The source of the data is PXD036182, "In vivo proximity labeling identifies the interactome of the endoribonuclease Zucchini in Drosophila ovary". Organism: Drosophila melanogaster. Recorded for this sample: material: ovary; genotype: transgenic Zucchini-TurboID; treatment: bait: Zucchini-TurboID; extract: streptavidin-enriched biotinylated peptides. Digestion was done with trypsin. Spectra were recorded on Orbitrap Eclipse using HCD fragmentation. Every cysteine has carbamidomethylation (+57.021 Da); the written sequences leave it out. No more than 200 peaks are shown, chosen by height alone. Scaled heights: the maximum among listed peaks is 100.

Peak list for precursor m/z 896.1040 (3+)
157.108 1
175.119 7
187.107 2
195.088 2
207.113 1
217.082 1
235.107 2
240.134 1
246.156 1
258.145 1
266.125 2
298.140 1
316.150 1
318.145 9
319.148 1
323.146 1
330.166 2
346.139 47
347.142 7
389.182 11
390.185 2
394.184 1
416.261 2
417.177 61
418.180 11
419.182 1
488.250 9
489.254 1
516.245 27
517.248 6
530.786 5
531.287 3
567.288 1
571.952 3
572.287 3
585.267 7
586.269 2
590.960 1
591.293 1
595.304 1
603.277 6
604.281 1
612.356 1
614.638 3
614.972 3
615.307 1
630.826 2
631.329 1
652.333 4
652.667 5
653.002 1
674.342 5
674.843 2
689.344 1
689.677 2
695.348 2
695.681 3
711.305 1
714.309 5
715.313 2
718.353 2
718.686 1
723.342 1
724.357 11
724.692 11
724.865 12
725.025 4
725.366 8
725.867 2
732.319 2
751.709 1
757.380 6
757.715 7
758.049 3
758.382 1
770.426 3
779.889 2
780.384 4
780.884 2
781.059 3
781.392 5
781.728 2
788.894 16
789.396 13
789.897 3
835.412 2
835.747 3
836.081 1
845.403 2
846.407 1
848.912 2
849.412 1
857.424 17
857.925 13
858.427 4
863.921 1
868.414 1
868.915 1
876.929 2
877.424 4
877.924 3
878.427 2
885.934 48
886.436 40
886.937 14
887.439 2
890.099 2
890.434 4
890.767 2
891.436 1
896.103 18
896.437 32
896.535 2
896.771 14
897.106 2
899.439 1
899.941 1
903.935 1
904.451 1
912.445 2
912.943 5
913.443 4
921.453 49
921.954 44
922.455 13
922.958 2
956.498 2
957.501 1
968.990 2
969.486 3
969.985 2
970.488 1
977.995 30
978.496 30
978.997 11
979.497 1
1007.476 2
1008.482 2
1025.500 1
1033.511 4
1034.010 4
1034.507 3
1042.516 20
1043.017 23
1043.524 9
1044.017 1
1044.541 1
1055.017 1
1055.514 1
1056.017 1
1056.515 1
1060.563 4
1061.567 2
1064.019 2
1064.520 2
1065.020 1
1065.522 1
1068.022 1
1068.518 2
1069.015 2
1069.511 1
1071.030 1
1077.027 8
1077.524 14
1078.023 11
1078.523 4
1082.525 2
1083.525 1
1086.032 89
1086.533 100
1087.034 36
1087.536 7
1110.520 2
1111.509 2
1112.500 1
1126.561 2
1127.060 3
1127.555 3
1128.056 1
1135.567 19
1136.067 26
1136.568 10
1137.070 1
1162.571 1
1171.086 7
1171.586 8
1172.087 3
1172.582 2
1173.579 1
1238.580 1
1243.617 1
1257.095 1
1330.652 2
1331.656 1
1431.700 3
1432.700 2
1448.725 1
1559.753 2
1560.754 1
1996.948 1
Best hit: [Gln->pyro-Glu]-QAYAVSELAGHQTSAESWGTGRAVAR 99%
Formula: C115H176N36O39
Calculated mass: 2685.2895 Da
Mass error: +0.2 ppm
Share of listed intensity explained: 91%
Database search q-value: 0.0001
Order taken from the database: Q1-A2, S17-R22, A23-V24
Peak assignments:
- 1086.53: y21 2+ isotope
- 1086.03: y21 2+
- 417.18: b4
- 921.45: y18 2+
- 885.93: y17 2+
- 346.14: b3
- 921.95: y18 2+ isotope
- 886.44: y17 2+ isotope
- 1087.03: y21 2+ 2nd isotope
- 896.44: prec 3+ isotope
- 978.00: y19 2+
- 978.50: y19 2+ isotope
- 516.25: b5
- 1136.07: y22 2+ isotope
- 1043.02: y20 2+ isotope
- 1042.52: y20 2+
- 1135.57: y22 2+
- 896.10: prec 3+
- 857.42: y16 2+
- 788.89: y15 2+
- 1077.52: y21-NH3 2+
- 886.94: y17 2+ 2nd isotope
- 896.77: prec 3+ 2nd isotope
- 922.46: y18 2+ 2nd isotope
- 857.93: y16 2+ isotope
- 789.40: y15 2+ isotope
- 724.87: y14 2+
- 389.18: a4
- 979.00: y19 2+ 2nd isotope
- 418.18: b4 isotope
- 1078.02: y21-NH3 2+ isotope
- 1136.57: y22 2+ 2nd isotope
- 318.15: a3
- 1043.52: y20 2+ 2nd isotope
- 488.25: a5
- 1171.59: y23 2+ isotope
- 1077.03: y21-H2O 2+
- 725.37: y14 2+ isotope
- 347.14: b3 isotope
- 1171.09: y23 2+
- 175.12: y1
- 1087.54: y21 2+ 3rd isotope
- 585.27: b6-H2O
- 517.25: b5 isotope
- 603.28: b6
- 714.31: b7-H2O
- 530.79: y10 2+
- 781.39: y23 3+ isotope
- 674.34: y13 2+
- 912.94: y18-NH3 2+
- 1034.01: y20-H2O 2+ isotope
- 780.38: y15-NH3 2+
- 890.43: prec-NH3 3+
- 1033.51: y20-H2O 2+
- 1078.52: y21-NH3 2+ 2nd isotope
- 858.43: y16 2+ 2nd isotope
- 1060.56: y10
- 913.44: y18-NH3 2+ isotope
- 877.42: y17-NH3 2+
- 789.90: y15 2+ 2nd isotope
- 1127.56: y22-H2O 2+ 2nd isotope
- 781.06: y23 3+
- 770.43: y8-NH3
- 1172.09: y23 2+ 2nd isotope
- 1127.06: y22-H2O 2+ isotope
- 969.49: y19-NH3 2+
- 531.29: y10 2+ isotope
- 877.92: y17-NH3 2+ isotope
- 1034.51: y20-H2O 2+ 2nd isotope
- 1431.70: y14-NH3
- 835.75: y24 3+ isotope
- 780.88: y15-NH3 2+ isotope
- 897.11: prec 3+ 3rd isotope
- 674.84: y13 2+ isotope
- 890.77: prec-NH3 3+ isotope
- 330.17: internal SEL
- 969.99: y19-NH3 2+ isotope
- 725.87: y14 2+ 2nd isotope
- 1126.56: y22-H2O 2+
- 1559.75: y15-NH3
- 779.89: y15-H2O 2+
- 912.45: y18-H2O 2+
- 1172.58: y23 2+ 3rd isotope
- 416.26: y4
- 922.96: y18 2+ 3rd isotope
- 890.10: prec-H2O 3+
- 848.91: y16-NH3 2+
- 1330.65: y13-NH3
- 1061.57: y10 isotope
- 732.32: b7
- 781.73: y23 3+ 2nd isotope
- 266.13: internal HQ
- 887.44: y17 2+ 3rd isotope
- 390.19: a4 isotope
- 845.40: b8
- 235.11: internal AY
- 1110.52: b11
- 195.09: internal GH
- 968.99: y19-H2O 2+
- 1432.70: y14-NH3 isotope
- 835.41: y24 3+
- 630.83: y12 2+
- 187.11: internal VS
- 715.31: b7-H2O isotope
- 876.93: y17-H2O 2+
- 586.27: b6-H2O isotope
- 956.50: y9-NH3
- 1082.53: a11
- 878.43: y17-NH3 2+ 2nd isotope
- 246.16: y2
- 979.50: y19 2+ 3rd isotope
- 604.28: b6 isotope
- 1238.58: b12
- 298.14: internal VSE-H2O
- 1137.07: y22 2+ 3rd isotope
- 258.15: internal AVS
- 1560.75: y15-NH3 isotope
- 836.08: y24 3+ 2nd isotope
- 489.25: a5 isotope
- 319.15: a3 isotope
- 849.41: y16-NH3 2+ isotope
- 217.08: internal SE
- 1331.66: y13-NH3 isotope
- 1448.73: y14
- 1128.06: y22-H2O 2+ 3rd isotope
- 316.15: internal VSE
- 323.15: internal GHQ
- 595.30: y11 2+
- 207.11: internal AY-CO
- 1243.62: y12-NH3
- 846.41: b8 isotope
- 1162.57: y23-NH3 2+
- 1044.02: y20 2+ 3rd isotope
- 631.33: y12 2+ isotope
- 419.18: b4 2nd isotope
- 240.13: internal AVS-H2O
- 1083.53: a11 isotope
- 957.50: y9-NH3 isotope
- 612.36: y6-NH3
- 970.49: y19-NH3 2+ 2nd isotope
- 394.18: internal AGHQ
- 157.11: y1-H2O